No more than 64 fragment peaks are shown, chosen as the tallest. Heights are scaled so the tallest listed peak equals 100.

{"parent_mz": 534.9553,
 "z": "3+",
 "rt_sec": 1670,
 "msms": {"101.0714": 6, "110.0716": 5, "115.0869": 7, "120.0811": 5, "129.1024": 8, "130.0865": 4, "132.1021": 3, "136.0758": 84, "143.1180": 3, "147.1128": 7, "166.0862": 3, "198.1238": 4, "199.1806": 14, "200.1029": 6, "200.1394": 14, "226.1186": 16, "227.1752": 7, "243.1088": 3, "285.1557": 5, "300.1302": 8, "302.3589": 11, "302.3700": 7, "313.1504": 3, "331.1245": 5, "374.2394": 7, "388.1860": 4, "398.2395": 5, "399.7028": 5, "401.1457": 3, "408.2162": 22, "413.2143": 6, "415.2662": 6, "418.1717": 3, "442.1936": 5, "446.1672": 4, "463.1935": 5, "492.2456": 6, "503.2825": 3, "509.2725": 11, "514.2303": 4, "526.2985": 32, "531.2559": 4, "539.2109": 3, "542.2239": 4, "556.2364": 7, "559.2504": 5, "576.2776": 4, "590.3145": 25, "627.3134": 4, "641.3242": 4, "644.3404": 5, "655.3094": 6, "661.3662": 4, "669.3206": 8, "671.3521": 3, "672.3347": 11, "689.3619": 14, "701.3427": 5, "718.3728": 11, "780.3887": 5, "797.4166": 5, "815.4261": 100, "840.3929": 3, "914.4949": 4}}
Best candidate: LLGNQYVPQSENLK, confident
Precursor mass error: +1.7 ppm
Explained intensity: 77%
Neutral mass: 1601.844 Da
Identified fragments:
ion	m/z
Q immonium	101.0714
y1-18	129.1024
y1-17	130.0865
Y immonium	136.0758
y1	147.1128
internal PQ-28	198.1238
a2	199.1806
internal PQ	226.1186
b2	227.1752
internal NQ	243.1088
internal LGN	285.1557
internal GNQ	300.1302
internal PQS	313.1504
internal SEN	331.1245
y3	374.2394
b4	398.2395
y7-17^2	399.7028
y7^2	408.2162
internal LGNQ	413.2143
internal PQSE	442.1936
internal GNQY	463.1935
y4	503.2825
b5-17	509.2725
b5	526.2985
internal PQSEN	556.2364
y5	590.3145
a6	661.3662
internal PQSENL	669.3206
b6-18	671.3521
b6-17	672.3347
b6	689.3619
y6-17	701.3427
y6	718.3728
y7-18	797.4166
y7	815.4261
y8	914.4949

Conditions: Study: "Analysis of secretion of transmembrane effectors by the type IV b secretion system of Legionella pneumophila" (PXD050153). Sample origin: Legionella pneumophila. Proteins were cut into peptides with trypsin. MS2 spectra: HCD, acquired on Q Exactive.